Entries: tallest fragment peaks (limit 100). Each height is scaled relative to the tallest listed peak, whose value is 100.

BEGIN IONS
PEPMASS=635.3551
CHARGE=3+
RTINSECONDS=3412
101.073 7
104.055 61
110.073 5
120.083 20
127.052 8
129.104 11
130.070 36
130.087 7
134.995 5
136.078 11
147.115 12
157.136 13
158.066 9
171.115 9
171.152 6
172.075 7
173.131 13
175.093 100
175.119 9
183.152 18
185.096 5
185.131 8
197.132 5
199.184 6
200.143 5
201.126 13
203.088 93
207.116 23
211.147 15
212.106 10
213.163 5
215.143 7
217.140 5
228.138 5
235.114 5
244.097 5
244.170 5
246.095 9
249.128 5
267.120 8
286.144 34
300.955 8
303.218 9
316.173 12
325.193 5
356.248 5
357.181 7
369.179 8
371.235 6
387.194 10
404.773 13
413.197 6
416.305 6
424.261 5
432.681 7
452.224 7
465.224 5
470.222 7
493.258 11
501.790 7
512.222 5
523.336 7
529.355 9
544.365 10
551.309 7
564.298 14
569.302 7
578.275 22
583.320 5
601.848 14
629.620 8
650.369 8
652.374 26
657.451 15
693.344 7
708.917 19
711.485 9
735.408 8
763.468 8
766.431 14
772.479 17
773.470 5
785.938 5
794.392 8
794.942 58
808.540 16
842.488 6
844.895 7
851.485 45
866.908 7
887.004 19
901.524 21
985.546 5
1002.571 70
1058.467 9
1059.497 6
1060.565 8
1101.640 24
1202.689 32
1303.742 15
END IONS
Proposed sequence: MALGDLTTVTEDLQIRK
How sure: confident, 99%
Close rivals: n/a
Mods: none; Molecular formula: C81H142N22O28S; Calculated monoisotopic mass: 1903.0085 Da; Error: +18.4 ppm; Share of listed intensity explained: 62%; Bonds covered: 16 of 16; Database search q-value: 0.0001; Source protein: Trigger factor (tig, A0A1D2L5E3); Protein's organism: Brochothrix thermosphacta; Precursor neutral mass: 1903.043 Da; Order not shown by the fragments: none
Annotation: [(175.093, "a_2"), (203.088, "b_2"), (1002.571, "y_8"), (104.055, "immonium M"), (794.942, "y_14++"), (851.485, "y_15++"), (286.144, "internal LGD"), (1202.689, "y_10"), (652.374, "y_11++"), (1101.640, "y_9"), (901.524, "y_7"), (708.917, "y_12++"), (887.004, "y_16++"), (772.479, "y_6"), (1303.742, "y_11"), (657.451, "y_5"), (601.848, "y_10++"), (766.431, "y_13++"), (201.126, "internal TV"), (157.136, "internal AL-CO"), (173.131, "internal TV-CO"), (316.173, "b_3"), (147.115, "y_1"), (129.104, "y_1-H2O"), (387.194, "internal GDLT"), (544.365, "y_4"), (303.218, "y_2"), (171.115, "internal LG"), (185.131, "internal AL"), (501.790, "y_8++"), (130.087, "y_1-NH3"), (215.143, "internal LT"), (357.181, "internal DLQ"), (101.073, "immonium Q"), (416.305, "y_3"), (842.488, "y_15-H2O++"), (785.938, "y_14-H2O++"), (197.132, "internal LT-H2O"), (200.143, "y_3-NH3++"), (985.546, "y_8-NH3")]

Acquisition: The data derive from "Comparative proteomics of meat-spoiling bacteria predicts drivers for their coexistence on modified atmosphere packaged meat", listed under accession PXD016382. Sample details: material: bacterial cells; medium: meat simulation medium; time: exponential growth phase. Proteolysis was carried out with trypsin. Peptides were fragmented with HCD and the spectra were recorded on Q Exactive HF-X.